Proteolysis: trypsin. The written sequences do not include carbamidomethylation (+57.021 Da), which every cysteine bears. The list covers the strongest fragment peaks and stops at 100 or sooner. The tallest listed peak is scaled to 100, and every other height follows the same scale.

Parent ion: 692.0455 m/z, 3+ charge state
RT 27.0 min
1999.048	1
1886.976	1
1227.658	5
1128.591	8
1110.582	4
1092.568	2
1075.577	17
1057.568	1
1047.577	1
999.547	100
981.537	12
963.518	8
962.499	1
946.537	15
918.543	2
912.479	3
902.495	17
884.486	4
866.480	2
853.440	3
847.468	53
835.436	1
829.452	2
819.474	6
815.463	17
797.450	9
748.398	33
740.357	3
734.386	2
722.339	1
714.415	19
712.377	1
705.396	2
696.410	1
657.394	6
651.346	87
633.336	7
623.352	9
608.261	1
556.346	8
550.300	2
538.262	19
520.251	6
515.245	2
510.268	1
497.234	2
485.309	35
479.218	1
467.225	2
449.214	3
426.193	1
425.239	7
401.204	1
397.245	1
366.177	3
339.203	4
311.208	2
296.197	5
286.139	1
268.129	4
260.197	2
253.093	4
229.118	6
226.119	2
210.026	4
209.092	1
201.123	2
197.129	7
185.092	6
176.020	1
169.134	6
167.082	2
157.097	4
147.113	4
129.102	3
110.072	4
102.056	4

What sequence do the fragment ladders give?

Precursor m/z 692.0455 at 3+ works out to 2073.115 Da neutral mass.

Starting from water plus a proton (19.018), the y series reads from the C-terminus:
y1 147.113: +128.095 = K
y2 260.197: +113.084 = L/I
y? 485.309: +225.112 = possibly P + Q (order not shown)
y? 556.346: +71.037 = A
y? 657.394: +101.048 = T
y? 714.415: +57.021 = G
y? 815.463: +101.048 = T
y? 902.495: +87.032 = S
y? 999.547: +97.052 = P
y? 1128.591: +129.044 = E
y? 1227.658: +99.067 = V
Whole peptide (MH+) minus the last y ion: 846.46 = a gap, not read here

Reading from the N-terminal end, the b series starts at a proton (1.007):
b2 253.093: +252.086 = possibly D + H (order not shown)
b3 366.177: +113.084 = L/I
b4 467.225: +101.048 = T
b5 538.262: +71.037 = A
b6 651.346: +113.084 = L/I
b7 748.398: +97.052 = P
b8 847.468: +99.070 = V
b9 946.537: +99.069 = V
b10 1075.577: +129.040 = E

So far the sequence reads {252.086}LTALPVVEPSTGTA{225.112}LK, with masses in place of the unread parts. L = Leu or Ile.

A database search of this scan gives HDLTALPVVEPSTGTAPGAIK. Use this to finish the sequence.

HD weighs 252.086, for the gap of 252.086.
PGA weighs 225.111, for the gap of 225.112.
The whole peptide comes to 2073.111 Da, against 2073.115 measured.

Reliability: 99%
Ions assigned: y1 = 147.113 | y2 = 260.197 | y5 = 485.309 | y6 = 556.346 | y7 = 657.394 | y8 = 714.415 | y9 = 815.463 | y10 = 902.495 | y11 = 999.547 | y12 = 1128.591 | y13 = 1227.658 | b2 = 253.093 | b3 = 366.177 | b4 = 467.225 | b5 = 538.262 | b6 = 651.346 | b7 = 748.398 | b8 = 847.468 | b9 = 946.537 | b10 = 1075.577 | y1-H2O = 129.102 | y8-H2O = 696.410 | y9-H2O = 797.450 | y10-H2O = 884.486 | y11-H2O = 981.537 | y12-H2O = 1110.582 | b4-H2O = 449.214 | b5-H2O = 520.251 | b6-H2O = 633.336 | b8-H2O = 829.452 | b10-H2O = 1057.568 | a5 = 510.268 | a6 = 623.352 | a8 = 819.474 | a9 = 918.543 | a10 = 1047.577 | int PS-CO = 157.097 | int PS-H2O = 167.082 | int PV-CO = 169.134 | int PS = 185.092 | int PV = 197.129 | int DL-CO = 201.123 | int APG = 226.119 | int DL = 229.118 | int PST-H2O = 268.129 | int PST = 286.139 | int PVV = 296.197 | int PGAI = 339.203 | int DLTA = 401.204 | int PVVE = 425.239 | int PSTGTA = 515.245 | immonium E = 102.056 | immonium H = 110.072